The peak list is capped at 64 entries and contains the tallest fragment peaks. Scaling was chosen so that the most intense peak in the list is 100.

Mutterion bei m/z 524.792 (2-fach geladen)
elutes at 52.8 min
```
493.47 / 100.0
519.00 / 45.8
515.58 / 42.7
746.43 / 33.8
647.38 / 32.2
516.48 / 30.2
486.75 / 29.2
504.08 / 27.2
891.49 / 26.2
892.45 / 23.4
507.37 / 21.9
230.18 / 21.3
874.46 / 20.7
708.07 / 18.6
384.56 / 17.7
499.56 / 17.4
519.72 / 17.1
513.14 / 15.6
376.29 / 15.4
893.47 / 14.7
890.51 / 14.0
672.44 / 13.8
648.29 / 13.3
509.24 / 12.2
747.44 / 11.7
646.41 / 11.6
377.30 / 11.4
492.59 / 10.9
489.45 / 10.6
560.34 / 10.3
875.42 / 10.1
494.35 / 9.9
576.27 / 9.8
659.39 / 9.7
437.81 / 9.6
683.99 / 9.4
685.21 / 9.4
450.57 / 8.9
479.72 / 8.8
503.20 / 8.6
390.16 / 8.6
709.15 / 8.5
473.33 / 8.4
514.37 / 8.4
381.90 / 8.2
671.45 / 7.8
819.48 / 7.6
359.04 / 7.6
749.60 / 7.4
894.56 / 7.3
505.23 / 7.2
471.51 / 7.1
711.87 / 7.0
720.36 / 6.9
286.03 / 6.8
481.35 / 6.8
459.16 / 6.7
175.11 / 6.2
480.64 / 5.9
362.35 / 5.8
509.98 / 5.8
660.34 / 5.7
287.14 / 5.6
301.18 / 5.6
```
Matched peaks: 175.11 y1 | 473.33 y4 | 560.34 y5 | 659.39 y6 | 390.16 b1 | 489.45 b2 | 576.27 b3 | 647.38 b4 | 746.43 b5 | 874.46 b6 | 286.03 y2-NH3 | 362.35 a1 | 515.58 precursor-H2O++ | 648.29 b4 13C | 747.44 b5 13C | 875.42 b6 13C
Best hit: [+229.1629]-C[+57.0215]VSAVQR (confident)
PTMs: a TMT 6/10/11-plex tag on the N-terminus and carbamidomethylation on C1 | Monoisotopic mass: 1047.5698 Da | Matched intensity: 25% | Bond coverage: 6 of 6 | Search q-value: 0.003 | Protein: Low-density lipoprotein receptor-related protein 10 (LRP10, Q7Z4F1) | Order not shown by the fragments: none

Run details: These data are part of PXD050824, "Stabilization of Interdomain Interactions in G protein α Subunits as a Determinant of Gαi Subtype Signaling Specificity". Biological source: Homo sapiens. Digestion: trypsin. Run on Orbitrap Fusion, fragmented with CID. Low-resolution MS/MS; allow 0.5 m/z on fragment masses.